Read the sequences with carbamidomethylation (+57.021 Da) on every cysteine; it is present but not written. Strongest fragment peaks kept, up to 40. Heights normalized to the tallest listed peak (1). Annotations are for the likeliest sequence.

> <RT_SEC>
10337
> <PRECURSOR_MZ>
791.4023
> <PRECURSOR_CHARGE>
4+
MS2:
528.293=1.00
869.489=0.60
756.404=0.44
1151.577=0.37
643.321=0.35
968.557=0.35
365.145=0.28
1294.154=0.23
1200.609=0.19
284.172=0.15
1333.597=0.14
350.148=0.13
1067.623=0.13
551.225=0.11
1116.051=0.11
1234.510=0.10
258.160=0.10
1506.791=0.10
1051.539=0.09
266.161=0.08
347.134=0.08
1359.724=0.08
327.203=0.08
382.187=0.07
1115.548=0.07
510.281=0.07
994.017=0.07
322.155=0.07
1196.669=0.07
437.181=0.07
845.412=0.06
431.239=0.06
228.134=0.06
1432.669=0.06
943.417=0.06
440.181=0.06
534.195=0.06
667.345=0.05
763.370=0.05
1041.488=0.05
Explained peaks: y2 +HK 284.17 | y3 +F 431.24 | y4 +P 528.29 | y5 +D 643.32 | y6 +I 756.40 | y7 +L 869.49 | y8 +V 968.56 | y9 +V 1067.62 | y10 +E 1196.67 | y11 +Y 1359.72 | y12 +F 1506.79 | y18++ 1115.55 | y20++ +VA 1200.61 | b3 +VLN 327.20 | y2-H2O 266.16 | y4-H2O 510.28 | b7-NH3 845.41 | int LN 228.13 | int YW-CO 322.16 | int NSY-H2O 347.13 | int YW 350.15 | int NSY 365.15 | int PFH 382.19 | int SYW 437.18 | int FYE 440.18 | int NSYW 551.23 | y18++ isotope 1116.05
Call: VLNSYWVAEDSTYKFYEVVLIDPFHK - 99%
PTMs: none
Elemental formula: C152H216N32O42
Theoretical neutral mass: 3161.5750 Da
Error: +1.6 ppm
Share of listed intensity explained: 78%
Backbone bonds with an ion: 14 of 25
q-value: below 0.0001
Taxon: Caenorhabditis elegans

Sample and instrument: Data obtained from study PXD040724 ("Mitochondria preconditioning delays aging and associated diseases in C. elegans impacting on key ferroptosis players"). The sample comes from Caenorhabditis elegans. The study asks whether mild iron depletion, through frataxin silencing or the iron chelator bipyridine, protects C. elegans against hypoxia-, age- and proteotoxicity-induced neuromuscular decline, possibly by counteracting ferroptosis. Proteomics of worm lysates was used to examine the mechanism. The sample: material: whole worms; extract: tryptic digest of worm lysate. Proteolytic enzyme: trypsin. The instrument was Q Exactive.